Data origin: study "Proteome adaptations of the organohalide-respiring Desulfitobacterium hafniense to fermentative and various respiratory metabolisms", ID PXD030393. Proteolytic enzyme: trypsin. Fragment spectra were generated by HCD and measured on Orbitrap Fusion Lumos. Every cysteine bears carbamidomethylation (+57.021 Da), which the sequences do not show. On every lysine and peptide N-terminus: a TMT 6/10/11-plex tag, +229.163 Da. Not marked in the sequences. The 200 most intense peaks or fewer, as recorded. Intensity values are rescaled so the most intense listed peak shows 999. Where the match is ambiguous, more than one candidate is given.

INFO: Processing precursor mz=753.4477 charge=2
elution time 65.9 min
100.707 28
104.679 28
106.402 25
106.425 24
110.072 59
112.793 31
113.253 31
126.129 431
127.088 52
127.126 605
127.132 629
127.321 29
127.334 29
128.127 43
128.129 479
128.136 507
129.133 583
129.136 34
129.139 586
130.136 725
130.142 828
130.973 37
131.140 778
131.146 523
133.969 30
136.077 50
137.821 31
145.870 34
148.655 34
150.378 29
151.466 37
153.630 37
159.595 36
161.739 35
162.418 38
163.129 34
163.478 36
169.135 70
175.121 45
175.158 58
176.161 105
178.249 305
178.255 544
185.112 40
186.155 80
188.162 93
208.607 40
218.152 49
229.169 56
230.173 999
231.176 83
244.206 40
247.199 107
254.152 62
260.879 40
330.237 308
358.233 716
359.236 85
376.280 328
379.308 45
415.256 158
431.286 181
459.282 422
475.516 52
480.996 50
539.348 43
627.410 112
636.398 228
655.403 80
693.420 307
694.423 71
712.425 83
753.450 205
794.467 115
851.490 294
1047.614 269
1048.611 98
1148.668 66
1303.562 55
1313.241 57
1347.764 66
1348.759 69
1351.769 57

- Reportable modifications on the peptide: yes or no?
  Modifications to report: none.

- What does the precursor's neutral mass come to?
  1504.881 Da, obtained as 2 × (m/z − 1.00728).

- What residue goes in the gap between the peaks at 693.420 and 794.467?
  The residue mass of threonine (T) is 101.048, which matches the gap of 101.047.

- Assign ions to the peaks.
  y1 = 376.280, y2 = 539.348, y3 = 636.398, y4 = 693.420, y5 = 794.467, y6 = 851.490, y8 = 1047.614, y9 = 1148.668, b1 = 358.233, b2 = 459.282, b4 = 655.403, b5 = 712.425, a1 = 330.237, a2 = 431.286, a4 = 627.410, parent++ = 753.450, int(PVG) = 254.152, immonium Y = 136.077, tag ion = 230.173, reporter ion = 126.129, reporter ion = 127.126, reporter ion = 127.132, reporter ion = 128.127, reporter ion = 128.129, reporter ion = 128.136, reporter ion = 129.133, reporter ion = 129.136, reporter ion = 129.139, reporter ion = 130.136, reporter ion = 130.142, reporter ion = 131.140, reporter ion = 131.146, tag ion M+1 = 231.176, b1 M+1 = 359.236, y4 M+1 = 694.423, y8 M+1 = 1048.611

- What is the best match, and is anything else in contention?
  QTPVGTGPYK
P(correct): 0.99

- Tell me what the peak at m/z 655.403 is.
  At m/z 655.403 the ion is b4, which denotes the first 4 residues (QTPV), charge 1+.

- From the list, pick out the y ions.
  y1, y2, y3, y4, y5, y6, y8 and y9.